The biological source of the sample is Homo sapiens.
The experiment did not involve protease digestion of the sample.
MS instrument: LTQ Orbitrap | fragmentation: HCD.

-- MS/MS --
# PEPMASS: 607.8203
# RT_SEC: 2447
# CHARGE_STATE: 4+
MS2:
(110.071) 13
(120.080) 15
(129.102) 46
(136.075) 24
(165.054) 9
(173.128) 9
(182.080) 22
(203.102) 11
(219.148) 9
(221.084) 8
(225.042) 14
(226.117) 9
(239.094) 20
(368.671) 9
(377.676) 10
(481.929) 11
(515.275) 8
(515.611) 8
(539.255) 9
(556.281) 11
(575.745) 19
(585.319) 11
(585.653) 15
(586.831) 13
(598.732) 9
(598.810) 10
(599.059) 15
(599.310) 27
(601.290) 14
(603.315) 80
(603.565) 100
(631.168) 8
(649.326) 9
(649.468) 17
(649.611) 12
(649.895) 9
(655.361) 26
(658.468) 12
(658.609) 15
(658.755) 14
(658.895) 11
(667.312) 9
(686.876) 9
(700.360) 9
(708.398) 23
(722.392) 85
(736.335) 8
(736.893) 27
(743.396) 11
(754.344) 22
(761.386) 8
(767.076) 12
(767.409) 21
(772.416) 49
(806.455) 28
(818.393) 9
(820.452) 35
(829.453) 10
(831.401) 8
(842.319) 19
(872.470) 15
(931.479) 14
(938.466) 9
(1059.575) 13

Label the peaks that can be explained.
110.071 Imm-H
129.102 y1-H2O
136.075 Imm-Y
377.676 b7-H2O^2+
515.275 y12^3+
515.611 y12^3+ isotope
539.255 b5-H2O
586.831 y9^2+
603.315 prec-H2O^4+
603.565 prec-NH3^4+
655.361 y10^2+
667.312 b6-H2O
736.893 y11^2+
743.396 y18^3+
754.344 b7-H2O
761.386 b19^3+
767.076 y19^3+
767.409 y19^3+ isotope
772.416 y12^2+
818.393 y6
872.470 y14^2+
931.479 y7
938.466 b9-H2O
1059.575 y8

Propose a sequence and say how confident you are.
EAERAQSIAYHLKIEEQREK
Posterior probability: 99%

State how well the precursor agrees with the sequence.
The calculated m/z comes out at 607.8199, for an error of +0.6 ppm.

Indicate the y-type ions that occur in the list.
y6, y7, y8, y9, y10, y11, y12, y14, y18 and y19.

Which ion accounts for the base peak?
That's prec-NH3^4+ at m/z 603.565, in other words the whole peptide after loss of ammonia.